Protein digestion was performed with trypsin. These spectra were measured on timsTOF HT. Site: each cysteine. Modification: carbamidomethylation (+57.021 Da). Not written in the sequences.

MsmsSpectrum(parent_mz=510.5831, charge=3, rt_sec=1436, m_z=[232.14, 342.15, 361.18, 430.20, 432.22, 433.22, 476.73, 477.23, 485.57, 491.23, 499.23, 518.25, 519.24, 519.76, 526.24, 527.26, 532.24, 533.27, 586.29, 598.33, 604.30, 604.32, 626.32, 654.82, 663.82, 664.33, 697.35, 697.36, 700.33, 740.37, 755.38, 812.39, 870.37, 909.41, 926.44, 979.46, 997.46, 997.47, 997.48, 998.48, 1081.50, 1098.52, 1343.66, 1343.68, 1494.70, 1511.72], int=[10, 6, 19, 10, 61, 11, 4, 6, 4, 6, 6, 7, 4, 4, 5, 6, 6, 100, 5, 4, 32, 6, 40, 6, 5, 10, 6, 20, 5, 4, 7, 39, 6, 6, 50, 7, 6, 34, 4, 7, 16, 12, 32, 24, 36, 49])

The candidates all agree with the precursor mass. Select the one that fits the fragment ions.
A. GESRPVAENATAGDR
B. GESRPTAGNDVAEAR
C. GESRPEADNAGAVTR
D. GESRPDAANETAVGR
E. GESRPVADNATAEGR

E = GESRPVADNATAEGR. The b and y ion matches total 6 for A, 3 for B, 3 for C, 4 for D and 14 for E.

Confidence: almost certain
What each peak is:
ion	m/z
y2	232.14
y3	361.18
b4	430.20
y4	432.22
b5	527.26
y5	533.27
y6-H2O	586.29
a6	598.33
y6	604.30
b6	626.32
y13-NH3²⁺	663.82
b7	697.36
y7-H2O	700.33
b8	812.39
b9-NH3	909.41
b9	926.44
b10-H2O	979.46
b10	997.47
b10 13C	998.48
b11-NH3	1081.50
b11	1098.52
y13	1343.66